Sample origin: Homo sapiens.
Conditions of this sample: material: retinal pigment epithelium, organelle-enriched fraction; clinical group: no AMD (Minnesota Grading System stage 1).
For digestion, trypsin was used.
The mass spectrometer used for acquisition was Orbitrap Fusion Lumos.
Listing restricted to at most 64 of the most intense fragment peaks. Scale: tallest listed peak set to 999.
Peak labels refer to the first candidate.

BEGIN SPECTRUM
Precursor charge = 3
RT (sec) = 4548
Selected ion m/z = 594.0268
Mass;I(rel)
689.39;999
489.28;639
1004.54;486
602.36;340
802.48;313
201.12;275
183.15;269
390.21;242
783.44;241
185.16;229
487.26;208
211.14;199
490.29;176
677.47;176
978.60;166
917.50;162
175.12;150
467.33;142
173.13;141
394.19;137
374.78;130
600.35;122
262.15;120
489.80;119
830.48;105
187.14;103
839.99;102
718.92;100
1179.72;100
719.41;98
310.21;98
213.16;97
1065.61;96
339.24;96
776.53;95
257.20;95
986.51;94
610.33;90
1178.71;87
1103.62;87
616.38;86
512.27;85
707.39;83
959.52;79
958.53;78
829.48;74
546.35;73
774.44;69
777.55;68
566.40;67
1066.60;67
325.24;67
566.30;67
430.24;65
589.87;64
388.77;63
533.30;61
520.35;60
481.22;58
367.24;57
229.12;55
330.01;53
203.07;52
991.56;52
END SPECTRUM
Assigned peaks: 175.12: y1+ | 262.15: y2+ | 390.21: y3+ | 489.28: y4+ | 602.36: y5+ | 689.39: y6+ | 802.48: y7+ | 917.50: y8+ | 1004.54: y9+ | 1103.62: y10+ | 257.20: b2+ | 467.33: b4+ | 677.47: b6+ | 339.24: b6++ | 776.53: b7+ | 388.77: b7++ | 978.60: b9+ | 489.80: b9++ | 546.35: b10++ | 1178.71: b11+ | 589.87: b11++ | 173.13: internal-LS-CO | 183.15: internal-PL-CO | 185.16: internal-LV-CO | 201.12: internal-LS | 203.07: internal-SD | 211.14: internal-PL | 213.16: internal-LV | 229.12: internal-DL | 310.21: internal-PLV | 512.27: internal-PLVSD | 1179.72: b11+ isotope
Rank 1: KKPLPLVSDLSLVQSR
Est. probability: 99%
Modifications: none
Theoretical neutral mass: 1779.0618 Da
Precursor error: -1.8 ppm
Bonds covered: 12 of 15
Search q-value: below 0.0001
Measured neutral mass: 1779.059 Da